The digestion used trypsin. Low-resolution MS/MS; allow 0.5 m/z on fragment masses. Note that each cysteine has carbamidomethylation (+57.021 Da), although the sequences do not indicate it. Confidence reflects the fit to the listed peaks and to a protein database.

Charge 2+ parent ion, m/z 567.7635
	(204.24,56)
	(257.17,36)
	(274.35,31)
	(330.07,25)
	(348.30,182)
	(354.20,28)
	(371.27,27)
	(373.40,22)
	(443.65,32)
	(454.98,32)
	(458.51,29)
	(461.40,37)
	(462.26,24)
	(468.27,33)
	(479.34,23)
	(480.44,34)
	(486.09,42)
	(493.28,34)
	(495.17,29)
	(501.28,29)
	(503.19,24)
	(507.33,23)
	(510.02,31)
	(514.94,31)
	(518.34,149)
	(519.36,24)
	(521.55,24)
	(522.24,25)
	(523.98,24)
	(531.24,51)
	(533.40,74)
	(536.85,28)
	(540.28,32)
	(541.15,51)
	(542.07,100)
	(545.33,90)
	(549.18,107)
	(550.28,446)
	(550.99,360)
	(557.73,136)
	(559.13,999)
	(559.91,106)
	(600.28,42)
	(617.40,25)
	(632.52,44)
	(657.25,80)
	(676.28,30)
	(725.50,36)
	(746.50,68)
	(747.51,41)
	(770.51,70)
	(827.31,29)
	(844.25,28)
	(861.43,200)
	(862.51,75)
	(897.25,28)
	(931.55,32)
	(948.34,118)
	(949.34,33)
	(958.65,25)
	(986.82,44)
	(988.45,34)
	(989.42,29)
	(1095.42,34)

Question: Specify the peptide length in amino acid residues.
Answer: 11 residues.

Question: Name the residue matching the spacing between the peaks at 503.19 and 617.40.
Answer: The peaks are 114.21 apart, matching asparagine (N) with residue mass 114.04.

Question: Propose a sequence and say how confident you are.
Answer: WSDNNGLGSGK 99%

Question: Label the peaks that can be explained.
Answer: y2 = 204.24; y4 = 348.30; y5 = 461.40; y6 = 518.34; y7 = 632.52; y8 = 746.50; y9 = 861.43; y10 = 948.34; b4 = 503.19; b5 = 617.40; b10 = 988.45; b3-H2O = 371.27; b5-NH3 = 600.28; b6-NH3 = 657.25; b7-NH3 = 770.51; precursor-H2O++ = 559.13; y6 13C = 519.36; y8 13C = 747.51; y9 13C = 862.51; y10 13C = 949.34

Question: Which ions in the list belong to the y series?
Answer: y2, y4, y5, y6, y7, y8, y9 and y10.

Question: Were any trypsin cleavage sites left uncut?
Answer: No missed sites.

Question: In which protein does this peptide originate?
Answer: Transmembrane protein (M408DRAFT_326939, A0A0C3B680), residues 266 to 276.

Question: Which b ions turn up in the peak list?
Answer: b4, b5 and b10.